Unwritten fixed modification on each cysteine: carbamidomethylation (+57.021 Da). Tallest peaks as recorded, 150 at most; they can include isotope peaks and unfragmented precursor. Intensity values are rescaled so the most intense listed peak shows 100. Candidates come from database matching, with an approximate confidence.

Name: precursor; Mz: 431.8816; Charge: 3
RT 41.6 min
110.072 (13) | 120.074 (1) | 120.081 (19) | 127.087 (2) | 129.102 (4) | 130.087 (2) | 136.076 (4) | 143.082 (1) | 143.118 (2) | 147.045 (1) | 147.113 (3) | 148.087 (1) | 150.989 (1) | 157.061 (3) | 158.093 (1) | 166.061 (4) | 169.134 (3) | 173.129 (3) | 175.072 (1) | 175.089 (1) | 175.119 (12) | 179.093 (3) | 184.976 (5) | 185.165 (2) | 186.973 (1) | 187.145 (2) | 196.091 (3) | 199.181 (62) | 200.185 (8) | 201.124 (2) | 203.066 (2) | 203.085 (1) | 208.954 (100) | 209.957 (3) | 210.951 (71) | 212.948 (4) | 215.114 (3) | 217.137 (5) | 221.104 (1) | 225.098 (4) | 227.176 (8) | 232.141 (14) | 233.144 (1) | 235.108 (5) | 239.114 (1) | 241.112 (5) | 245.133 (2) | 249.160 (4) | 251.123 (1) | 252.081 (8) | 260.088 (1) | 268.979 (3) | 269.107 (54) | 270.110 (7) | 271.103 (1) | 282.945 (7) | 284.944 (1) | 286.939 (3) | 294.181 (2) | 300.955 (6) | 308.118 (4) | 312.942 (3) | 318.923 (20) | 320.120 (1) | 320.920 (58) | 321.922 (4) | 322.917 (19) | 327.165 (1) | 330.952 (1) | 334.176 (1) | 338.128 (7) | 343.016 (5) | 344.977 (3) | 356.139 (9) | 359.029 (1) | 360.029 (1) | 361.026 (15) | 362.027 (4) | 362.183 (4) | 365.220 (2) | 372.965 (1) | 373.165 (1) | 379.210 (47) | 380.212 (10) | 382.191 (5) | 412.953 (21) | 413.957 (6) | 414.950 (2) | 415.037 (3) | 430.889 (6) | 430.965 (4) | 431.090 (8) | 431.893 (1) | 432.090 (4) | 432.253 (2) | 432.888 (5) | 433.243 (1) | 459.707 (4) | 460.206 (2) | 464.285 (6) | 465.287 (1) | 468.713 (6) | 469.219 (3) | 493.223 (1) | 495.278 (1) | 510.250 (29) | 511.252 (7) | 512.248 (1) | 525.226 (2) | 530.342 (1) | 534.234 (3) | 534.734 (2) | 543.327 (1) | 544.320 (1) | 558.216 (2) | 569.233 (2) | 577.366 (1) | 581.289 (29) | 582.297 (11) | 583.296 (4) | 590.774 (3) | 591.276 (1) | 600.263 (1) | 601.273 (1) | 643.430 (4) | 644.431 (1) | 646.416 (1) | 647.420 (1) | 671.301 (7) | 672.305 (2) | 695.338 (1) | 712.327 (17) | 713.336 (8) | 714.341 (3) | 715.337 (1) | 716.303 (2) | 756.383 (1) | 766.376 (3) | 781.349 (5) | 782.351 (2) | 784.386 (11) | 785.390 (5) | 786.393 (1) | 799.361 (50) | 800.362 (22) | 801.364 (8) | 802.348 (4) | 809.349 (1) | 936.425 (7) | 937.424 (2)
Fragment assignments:
110.072: immonium H
120.081: immonium F
158.093: y1-17
175.119: y1
199.181: a2
200.185: a2+i
215.114: y2-17
227.176: b2
232.141: y2
233.144: y2+i
338.128: MHS-18 internal
356.139: MHS internal
362.183: y3-17
379.210: y3
380.212: y3+i
382.191: IMH internal
459.707: y8-18^2
460.206: y8-18^2+i
468.713: y8^2
469.219: y8^2+i
493.223: y4-17
495.278: b4
510.250: y4
511.252: y4+i
525.226: y9-18^2
534.234: y9^2
534.734: y9^2+i
581.289: y5
582.297: y5+i
583.296: y5+2i
590.774: y10^2
591.276: y10^2+i
695.338: b6-18
712.327: y6
713.336: y6+i
714.341: y6+2i
766.376: b7-18
781.349: y7-18
782.351: y7-18+i
784.386: b7
785.390: b7+i
786.393: b7+2i
799.361: y7
800.362: y7+i
801.364: y7+2i
936.425: y8
937.424: y8+i
Call: LIMHSMAMFGR
Confidence: very strong
PTMs: none
Chemical formula: C56H92N16O13S3
Protein: Membrane-associated transporter protein (SLC45A2, Q9UMX9)
Taxon: Homo sapiens
Observed mass: 1292.623 Da

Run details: Organism of origin: Homo sapiens. Cleavage enzyme: trypsin. The method of fragmentation was HCD.